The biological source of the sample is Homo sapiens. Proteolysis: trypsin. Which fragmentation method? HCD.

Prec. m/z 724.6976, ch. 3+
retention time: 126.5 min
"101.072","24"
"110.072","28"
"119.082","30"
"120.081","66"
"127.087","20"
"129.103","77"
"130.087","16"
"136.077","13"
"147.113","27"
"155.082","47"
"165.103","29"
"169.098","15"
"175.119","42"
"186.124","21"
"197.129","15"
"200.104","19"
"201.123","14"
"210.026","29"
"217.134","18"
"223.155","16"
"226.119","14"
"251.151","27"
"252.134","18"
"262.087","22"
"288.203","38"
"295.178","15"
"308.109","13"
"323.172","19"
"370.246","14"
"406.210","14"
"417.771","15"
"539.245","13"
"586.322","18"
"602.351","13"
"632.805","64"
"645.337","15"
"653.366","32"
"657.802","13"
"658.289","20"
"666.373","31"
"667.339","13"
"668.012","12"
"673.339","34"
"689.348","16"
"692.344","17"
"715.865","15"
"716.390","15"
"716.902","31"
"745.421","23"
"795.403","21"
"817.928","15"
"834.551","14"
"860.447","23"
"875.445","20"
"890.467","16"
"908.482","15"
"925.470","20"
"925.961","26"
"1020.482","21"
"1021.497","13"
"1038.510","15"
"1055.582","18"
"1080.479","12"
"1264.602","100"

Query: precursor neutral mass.
It comes to 2171.071 Da, via (m/z − 1.00728) × 3.

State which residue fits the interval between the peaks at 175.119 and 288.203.
Spacing 113.084 -> leucine or isoleucine (L/I), residue mass 113.084.

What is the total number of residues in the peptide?
20 residues long.

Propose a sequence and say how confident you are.
- PGPATDAGKIPFC[Carbamidomethyl]DAKEEIR (firm)

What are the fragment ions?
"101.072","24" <none>
"110.072","28" <none>
"119.082","30" <none>
"120.081","66" <F immonium>
"127.087","20" <a2>
"129.103","77" <none>
"130.087","16" <none>
"136.077","13" <none>
"147.113","27" <none>
"155.082","47" <b2>
"165.103","29" <none>
"169.098","15" <none>
"175.119","42" <y1>
"186.124","21" <none>
"197.129","15" <none>
"200.104","19" <none>
"201.123","14" <none>
"210.026","29" <none>
"217.134","18" <none>
"223.155","16" <none>
"226.119","14" <internal GPA>
"251.151","27" <none>
"252.134","18" <b3>
"262.087","22" <none>
"288.203","38" <y2>
"295.178","15" <a4>
"308.109","13" <none>
"323.172","19" <b4>
"370.246","14" <internal AGKI>
"406.210","14" <b5-H2O>
"417.771","15" <none>
"539.245","13" <b6>
"586.322","18" <none>
"602.351","13" <none>
"632.805","64" <y10²⁺>
"645.337","15" <none>
"653.366","32" <none>
"657.802","13" <none>
"658.289","20" <none>
"666.373","31" <none>
"667.339","13" <none>
"668.012","12" <none>
"673.339","34" <y18³⁺>
"689.348","16" <y11²⁺>
"692.344","17" <y19³⁺>
"715.865","15" <none>
"716.390","15" <none>
"716.902","31" <none>
"745.421","23" <y6>
"795.403","21" <b9>
"817.928","15" <none>
"834.551","14" <none>
"860.447","23" <y7>
"875.445","20" <none>
"890.467","16" <b10-H2O>
"908.482","15" <b10>
"925.470","20" <y16²⁺>
"925.961","26" <none>
"1020.482","21" <y8>
"1021.497","13" <none>
"1038.510","15" <none>
"1055.582","18" <none>
"1080.479","12" <none>
"1264.602","100" <y10>